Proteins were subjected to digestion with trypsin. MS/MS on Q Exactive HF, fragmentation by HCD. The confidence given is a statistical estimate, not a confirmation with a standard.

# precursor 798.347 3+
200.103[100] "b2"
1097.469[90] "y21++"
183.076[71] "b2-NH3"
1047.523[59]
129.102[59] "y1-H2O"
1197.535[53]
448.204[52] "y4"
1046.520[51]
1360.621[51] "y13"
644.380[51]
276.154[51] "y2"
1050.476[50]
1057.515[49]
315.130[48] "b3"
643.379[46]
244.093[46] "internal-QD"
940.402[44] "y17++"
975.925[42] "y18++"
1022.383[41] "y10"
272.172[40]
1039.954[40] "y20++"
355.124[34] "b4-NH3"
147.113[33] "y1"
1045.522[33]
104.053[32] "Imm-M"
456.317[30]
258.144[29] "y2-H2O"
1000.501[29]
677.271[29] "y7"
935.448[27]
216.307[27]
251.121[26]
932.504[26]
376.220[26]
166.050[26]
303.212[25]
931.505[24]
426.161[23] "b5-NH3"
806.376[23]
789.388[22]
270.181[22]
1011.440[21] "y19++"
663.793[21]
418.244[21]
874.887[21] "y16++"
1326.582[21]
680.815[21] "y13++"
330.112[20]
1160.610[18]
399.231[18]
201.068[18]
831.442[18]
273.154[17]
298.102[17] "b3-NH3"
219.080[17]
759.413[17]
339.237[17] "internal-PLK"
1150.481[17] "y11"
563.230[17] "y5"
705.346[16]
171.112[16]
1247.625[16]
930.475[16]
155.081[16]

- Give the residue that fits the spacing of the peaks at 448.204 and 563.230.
  The match is aspartate (D): gap 115.026, residue mass 115.027.

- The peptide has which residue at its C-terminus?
  K, lysine.

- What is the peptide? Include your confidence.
  #1 AQDGAAMEMQPLKSEEGGDGDEK (99%)